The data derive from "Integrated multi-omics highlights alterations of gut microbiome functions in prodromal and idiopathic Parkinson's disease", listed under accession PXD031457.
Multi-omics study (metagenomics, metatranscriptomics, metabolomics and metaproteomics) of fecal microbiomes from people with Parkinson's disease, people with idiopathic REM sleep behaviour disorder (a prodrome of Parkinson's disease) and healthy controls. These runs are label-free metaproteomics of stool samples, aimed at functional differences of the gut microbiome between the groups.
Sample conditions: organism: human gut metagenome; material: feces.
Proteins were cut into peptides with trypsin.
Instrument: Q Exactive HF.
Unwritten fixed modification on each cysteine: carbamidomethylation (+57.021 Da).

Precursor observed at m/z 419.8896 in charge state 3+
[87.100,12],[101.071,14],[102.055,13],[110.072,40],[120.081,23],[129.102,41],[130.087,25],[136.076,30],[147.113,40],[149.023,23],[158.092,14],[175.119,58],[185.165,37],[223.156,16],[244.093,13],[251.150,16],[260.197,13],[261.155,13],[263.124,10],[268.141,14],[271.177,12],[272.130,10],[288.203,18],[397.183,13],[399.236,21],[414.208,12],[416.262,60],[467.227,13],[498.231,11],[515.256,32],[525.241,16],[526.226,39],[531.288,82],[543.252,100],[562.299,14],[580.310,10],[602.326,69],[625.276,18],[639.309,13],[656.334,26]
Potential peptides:
* QREELADQIR	high
Mods: none
Mass error: -0.3 ppm
Intensity explained: 63%
Bonds covered: 7 of 9
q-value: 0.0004
Residues whose order the peaks leave open: Q1-E3
Explained peaks:
101.071  a1
102.055  imm. E
158.092  y1-NH3
175.119  y1
244.093  internal DQ
263.124  b4-H2O^2
268.141  b2-NH3
271.177  y2-NH3
272.130  b4^2
288.203  y2
397.183  b3-NH3
399.236  y3-NH3
414.208  b3
416.262  y3
515.256  a4
525.241  b4-H2O
526.226  b4-NH3
531.288  y4
543.252  b4
602.326  y5
639.309  b5-NH3
656.334  b5